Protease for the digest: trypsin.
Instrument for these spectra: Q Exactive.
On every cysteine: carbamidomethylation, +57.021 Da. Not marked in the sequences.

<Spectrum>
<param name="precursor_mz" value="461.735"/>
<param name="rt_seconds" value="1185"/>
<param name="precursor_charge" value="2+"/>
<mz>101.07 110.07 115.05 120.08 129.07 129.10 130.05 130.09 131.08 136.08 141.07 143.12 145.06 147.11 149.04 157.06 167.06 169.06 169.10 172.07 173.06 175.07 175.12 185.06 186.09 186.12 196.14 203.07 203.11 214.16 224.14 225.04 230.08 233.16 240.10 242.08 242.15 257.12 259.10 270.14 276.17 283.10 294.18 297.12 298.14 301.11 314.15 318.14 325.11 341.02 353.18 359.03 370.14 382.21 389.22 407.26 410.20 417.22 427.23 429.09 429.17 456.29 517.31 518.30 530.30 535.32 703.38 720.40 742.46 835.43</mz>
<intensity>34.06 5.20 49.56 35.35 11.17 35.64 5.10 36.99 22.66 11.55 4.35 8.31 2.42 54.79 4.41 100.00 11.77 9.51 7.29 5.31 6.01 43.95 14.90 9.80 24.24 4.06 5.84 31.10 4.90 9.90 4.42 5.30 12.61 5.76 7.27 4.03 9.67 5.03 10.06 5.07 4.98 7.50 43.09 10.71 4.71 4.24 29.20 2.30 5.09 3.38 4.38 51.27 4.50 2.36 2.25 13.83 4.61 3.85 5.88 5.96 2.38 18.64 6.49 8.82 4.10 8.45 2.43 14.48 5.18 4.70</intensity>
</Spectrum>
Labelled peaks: 147.11: y1, 175.07: a2, 294.18: y2, 130.09: y1-NH3, 129.10: y1-H2O, 120.08: imm. F, 101.07: imm. Q, 203.07: b2, 314.15: GQQ internal, 720.40: y6, 407.26: y3, 185.06: b2-H2O, 518.30: y4-NH3, 535.32: y4, 517.31: y4-H2O, 427.23: GQQL internal, 276.17: y2-H2O, 835.43: y7, 370.14: b4-H2O, 301.11: DGQ internal, 242.08: b3-H2O, 703.38: y6-NH3, 429.17: DGQQ internal, 389.22: QLF internal
Proposed peptide: SDGQQLFK [99%]
Mods: none
Calculated monoisotopic mass: 921.4556 Da
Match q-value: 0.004
Stretches of unproven order: G3-Q4